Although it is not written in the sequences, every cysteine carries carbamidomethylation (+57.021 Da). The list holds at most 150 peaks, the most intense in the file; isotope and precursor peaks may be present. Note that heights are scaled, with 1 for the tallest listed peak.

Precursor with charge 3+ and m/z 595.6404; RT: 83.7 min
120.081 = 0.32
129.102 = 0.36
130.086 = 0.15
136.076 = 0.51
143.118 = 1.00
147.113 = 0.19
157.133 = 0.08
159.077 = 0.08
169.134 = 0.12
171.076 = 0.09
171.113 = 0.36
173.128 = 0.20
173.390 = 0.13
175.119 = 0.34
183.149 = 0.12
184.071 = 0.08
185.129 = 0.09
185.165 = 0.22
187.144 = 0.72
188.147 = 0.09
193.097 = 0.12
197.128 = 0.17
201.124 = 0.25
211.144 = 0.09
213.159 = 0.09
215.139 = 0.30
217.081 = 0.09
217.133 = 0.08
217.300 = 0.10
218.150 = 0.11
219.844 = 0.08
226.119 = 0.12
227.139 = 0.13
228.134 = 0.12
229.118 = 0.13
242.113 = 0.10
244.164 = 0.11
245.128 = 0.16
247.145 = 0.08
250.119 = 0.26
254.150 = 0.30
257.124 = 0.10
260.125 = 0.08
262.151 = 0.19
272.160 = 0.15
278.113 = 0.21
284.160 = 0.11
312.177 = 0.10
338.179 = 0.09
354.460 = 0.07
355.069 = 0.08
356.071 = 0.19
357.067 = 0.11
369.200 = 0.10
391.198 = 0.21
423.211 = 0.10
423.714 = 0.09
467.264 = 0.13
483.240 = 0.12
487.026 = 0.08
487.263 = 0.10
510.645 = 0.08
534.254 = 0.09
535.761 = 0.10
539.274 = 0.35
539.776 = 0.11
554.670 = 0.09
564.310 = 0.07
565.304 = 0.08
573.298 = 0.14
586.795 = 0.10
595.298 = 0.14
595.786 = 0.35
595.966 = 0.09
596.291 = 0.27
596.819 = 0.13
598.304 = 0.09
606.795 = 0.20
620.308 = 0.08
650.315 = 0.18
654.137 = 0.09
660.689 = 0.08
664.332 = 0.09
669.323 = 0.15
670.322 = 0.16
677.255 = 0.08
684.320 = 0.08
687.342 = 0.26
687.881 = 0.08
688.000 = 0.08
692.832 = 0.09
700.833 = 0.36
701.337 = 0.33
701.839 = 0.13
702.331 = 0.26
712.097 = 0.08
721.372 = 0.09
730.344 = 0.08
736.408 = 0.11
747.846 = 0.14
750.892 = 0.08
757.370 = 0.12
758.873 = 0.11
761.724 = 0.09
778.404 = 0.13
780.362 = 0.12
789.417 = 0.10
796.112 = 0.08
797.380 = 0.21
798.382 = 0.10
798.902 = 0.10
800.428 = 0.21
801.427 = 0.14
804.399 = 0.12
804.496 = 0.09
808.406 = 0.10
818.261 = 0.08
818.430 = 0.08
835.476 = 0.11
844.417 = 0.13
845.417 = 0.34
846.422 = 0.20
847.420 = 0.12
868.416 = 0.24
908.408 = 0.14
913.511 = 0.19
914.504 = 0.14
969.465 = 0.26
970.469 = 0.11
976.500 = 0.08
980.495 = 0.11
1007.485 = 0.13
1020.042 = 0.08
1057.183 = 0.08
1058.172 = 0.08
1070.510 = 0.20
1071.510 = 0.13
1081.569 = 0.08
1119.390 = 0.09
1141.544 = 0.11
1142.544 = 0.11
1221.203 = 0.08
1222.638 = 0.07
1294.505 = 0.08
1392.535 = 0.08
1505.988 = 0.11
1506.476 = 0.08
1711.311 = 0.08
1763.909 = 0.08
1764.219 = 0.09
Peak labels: 143.118 [a2]; 171.113 [b2]; 175.119 [y1]; 242.113 [internal TSA-H2O]; 244.164 [a3]; 254.150 [b3-H2O]; 260.125 [internal TSA]; 272.160 [b3]; 312.177 [y2]; 369.200 [y3]; 483.240 [y4]; 535.761 [y9++]; 606.795 [y11++]; 650.315 [y12++]; 669.323 [y5]; 700.833 [y13++]; 701.337 [y13++ isotope]; 701.839 [y13++ 2nd isotope]; 757.370 [y14++]; 780.362 [y6-NH3]; 797.380 [y6]; 798.382 [y6 isotope]; 798.902 [y15-H2O++]; 868.416 [y7]; 969.465 [y8]; 970.469 [y8 isotope]; 1070.510 [y9]; 1071.510 [y9 isotope]; 1141.544 [y10]; 1142.544 [y10 isotope]
Peptide: GITITSAATTAQWNGHR
Estimated probability: 99%
Other contenders: none
Mass error: +1.6 ppm | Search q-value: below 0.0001 | Neutral mass: 1783.899 Da

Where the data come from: The sample: organism: human gut microbiota; material: fecal microbes (stool). Proteins were digested with trypsin. Acquisition details: instrument Orbitrap Fusion, fragmentation HCD.